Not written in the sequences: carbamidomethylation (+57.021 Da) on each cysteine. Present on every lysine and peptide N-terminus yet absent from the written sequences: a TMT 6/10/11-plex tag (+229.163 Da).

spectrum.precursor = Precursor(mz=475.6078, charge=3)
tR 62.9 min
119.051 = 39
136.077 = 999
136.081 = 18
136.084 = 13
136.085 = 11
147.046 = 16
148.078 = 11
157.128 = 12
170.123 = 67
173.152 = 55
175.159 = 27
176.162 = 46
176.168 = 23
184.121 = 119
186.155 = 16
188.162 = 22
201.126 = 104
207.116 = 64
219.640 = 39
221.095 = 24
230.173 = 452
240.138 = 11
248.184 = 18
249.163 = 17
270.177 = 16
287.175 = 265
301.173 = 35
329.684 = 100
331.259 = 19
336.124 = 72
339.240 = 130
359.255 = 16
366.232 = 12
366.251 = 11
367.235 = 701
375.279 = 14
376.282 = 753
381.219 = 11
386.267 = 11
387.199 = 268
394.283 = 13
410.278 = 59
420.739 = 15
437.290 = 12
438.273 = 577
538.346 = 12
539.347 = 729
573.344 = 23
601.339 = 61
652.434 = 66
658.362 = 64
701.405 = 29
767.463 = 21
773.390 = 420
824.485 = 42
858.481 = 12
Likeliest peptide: HAYGDIYK
Estimated confidence: 0.99
Calculated monoisotopic mass: 1423.7865 Da; Share of listed intensity explained: 85%; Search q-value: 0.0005; From protein: Isocitrate dehydrogenase [NADP] (Dhaf_1523, B8FP50); Residues: 133-140; Taxon: Desulfitobacterium hafniense
Fragment assignments: 136.077 imm. Y, 184.121 b1++, 219.640 b2++, 221.095 int(YG), 230.173 intact tag, 270.177 y2++, 301.173 b3++, 329.684 b4++, 336.124 int(YGD), 339.240 a1, 359.255 y1-NH3, 367.235 b1, 376.282 y1, 387.199 b5++, 410.278 a2, 438.273 b2, 539.347 y2, 573.344 a3, 601.339 b3, 652.434 y3, 658.362 b4, 767.463 y4, 773.390 b5, 824.485 y5

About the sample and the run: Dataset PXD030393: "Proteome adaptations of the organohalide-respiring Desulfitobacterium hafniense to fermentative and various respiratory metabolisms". Species: Desulfitobacterium hafniense DCB-2. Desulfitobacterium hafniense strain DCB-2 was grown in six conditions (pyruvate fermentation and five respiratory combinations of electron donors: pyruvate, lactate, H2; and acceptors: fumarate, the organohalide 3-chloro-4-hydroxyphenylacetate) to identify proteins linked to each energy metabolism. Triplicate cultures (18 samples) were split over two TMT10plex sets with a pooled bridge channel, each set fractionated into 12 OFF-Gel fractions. Enzymatic digestion was performed using trypsin. Which instrument and fragmentation? Orbitrap Fusion Lumos and HCD.